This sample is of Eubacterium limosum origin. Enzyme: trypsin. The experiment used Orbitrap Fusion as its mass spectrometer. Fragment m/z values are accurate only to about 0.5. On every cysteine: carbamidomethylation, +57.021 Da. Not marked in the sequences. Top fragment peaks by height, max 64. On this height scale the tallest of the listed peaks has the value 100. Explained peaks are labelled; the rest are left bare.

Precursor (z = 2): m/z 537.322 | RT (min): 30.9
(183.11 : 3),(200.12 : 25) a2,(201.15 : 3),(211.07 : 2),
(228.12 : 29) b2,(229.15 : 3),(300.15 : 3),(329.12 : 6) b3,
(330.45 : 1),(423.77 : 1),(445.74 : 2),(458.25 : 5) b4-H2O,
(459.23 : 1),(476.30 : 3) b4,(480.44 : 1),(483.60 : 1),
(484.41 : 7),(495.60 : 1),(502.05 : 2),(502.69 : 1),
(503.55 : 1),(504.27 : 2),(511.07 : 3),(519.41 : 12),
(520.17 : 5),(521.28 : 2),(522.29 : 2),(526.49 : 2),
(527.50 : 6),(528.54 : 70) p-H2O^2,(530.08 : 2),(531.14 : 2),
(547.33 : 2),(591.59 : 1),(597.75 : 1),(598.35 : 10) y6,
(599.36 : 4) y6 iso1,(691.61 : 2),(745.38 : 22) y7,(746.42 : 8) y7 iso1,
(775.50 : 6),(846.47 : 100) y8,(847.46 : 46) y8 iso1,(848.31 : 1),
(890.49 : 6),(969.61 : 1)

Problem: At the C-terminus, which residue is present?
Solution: Lysine, written K.

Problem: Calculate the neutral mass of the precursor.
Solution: 1072.629 Da, which is the difference m/z − 1.00728 multiplied by 2.

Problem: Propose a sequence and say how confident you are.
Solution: NITFAPVALK - 99%

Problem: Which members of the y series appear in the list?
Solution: y6, y7 and y8.

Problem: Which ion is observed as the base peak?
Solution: m/z 846.47 is labelled y8, which refers to the last 8 residues (TFAPVALK), charge 1+.